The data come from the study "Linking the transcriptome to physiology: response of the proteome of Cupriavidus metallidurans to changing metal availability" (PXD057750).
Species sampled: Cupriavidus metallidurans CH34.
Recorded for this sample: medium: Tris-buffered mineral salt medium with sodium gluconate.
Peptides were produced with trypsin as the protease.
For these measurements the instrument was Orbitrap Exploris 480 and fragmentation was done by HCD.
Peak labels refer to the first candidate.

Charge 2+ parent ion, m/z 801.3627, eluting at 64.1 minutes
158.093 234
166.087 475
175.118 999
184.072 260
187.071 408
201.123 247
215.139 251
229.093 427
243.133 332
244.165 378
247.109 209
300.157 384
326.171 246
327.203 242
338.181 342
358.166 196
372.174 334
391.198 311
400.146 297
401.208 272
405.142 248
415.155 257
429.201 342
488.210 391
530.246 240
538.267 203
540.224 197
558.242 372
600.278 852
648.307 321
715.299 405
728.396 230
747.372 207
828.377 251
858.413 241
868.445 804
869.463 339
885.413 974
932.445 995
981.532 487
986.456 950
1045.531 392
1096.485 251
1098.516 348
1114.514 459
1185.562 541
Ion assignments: 158.09 is y1-NH3, 175.12 is y1, 400.15 is b4-NH3, 488.21 is b5, 600.28 is y4, 715.30 is y5, 828.38 is y6, 885.41 is y7, 986.46 is y8, 1096.49 is y9-H2O, 1114.51 is y9, 1185.56 is y10
Top hit: STNNAQTGLDYFDR - 99%
Modifications: none | Theoretical neutral mass: 1600.7118 Da | Error: -0.6 ppm | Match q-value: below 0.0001 | Source protein: DUF1254 domain-containing protein (Rmet_5000, Q1LDB4) | Location: 359-372
Likely interfering peptide: ADLEELGQVEQM(+15.99)PK (2+, m/z 801.89): 187.07 is b2, 244.17 is y2, 300.16 is b3, 391.20 is y3, 558.24 is b5, 747.37 is y6, 932.45 is y8, 1045.53 is y9